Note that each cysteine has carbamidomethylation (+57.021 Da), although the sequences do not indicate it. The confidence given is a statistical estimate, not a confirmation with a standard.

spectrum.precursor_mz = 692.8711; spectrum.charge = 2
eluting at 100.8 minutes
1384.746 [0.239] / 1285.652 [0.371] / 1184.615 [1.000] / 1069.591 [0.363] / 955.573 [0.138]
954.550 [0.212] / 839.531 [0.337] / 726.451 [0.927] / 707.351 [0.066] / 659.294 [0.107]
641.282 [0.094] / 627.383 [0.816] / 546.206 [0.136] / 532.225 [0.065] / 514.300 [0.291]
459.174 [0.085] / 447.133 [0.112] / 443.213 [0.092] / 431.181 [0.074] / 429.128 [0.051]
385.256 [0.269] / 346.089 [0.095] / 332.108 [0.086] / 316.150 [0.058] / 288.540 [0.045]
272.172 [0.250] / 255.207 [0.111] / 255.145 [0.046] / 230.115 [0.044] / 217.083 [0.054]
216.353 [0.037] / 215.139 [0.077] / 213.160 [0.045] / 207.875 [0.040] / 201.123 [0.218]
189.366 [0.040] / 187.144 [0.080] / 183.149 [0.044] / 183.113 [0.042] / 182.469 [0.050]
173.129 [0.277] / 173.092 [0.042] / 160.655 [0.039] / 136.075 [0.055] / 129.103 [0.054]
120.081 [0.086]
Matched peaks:
  1184.615 y(10)
  726.451 y(6)
  627.383 y(5)
  1285.652 y(11)
  1069.591 y(9)
  839.531 y(7)
  514.300 y(4)
  173.129 a(2)
  385.256 y(3)
  272.172 y(2)
  201.123 b(2)
  546.206 b(5)
  447.133 int TDDD
  659.294 b(6)
  346.089 int DDD
  641.282 b(6)-H2O
  443.213 int DDLV
  332.108 int TDD
  459.174 int DDDL
  431.181 b(4)
  316.150 b(3)
  217.083 int TD
  255.145 y(2)-NH3
  213.160 int LV
  183.113 b(2)-H2O
Suggested sequence: VTDDDLVIEIPR, high
Modifications: none
Precursor mass error: +2.2 ppm
Bond coverage: 10 of 11
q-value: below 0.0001
Neutral mass: 1383.728 Da
Order taken from the database: P11-R12

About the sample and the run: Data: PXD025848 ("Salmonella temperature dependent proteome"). Organism of origin: Salmonella enterica subsp. enterica serovar Typhimurium str. 14028S. Conditions of this sample: strain: 14028s (NCTC 12023); genotype: wild type; material: whole cell lysate; treatment: growth temperature 20 °C; medium: LB medium. The sample was digested using trypsin. Data were collected on Q Exactive.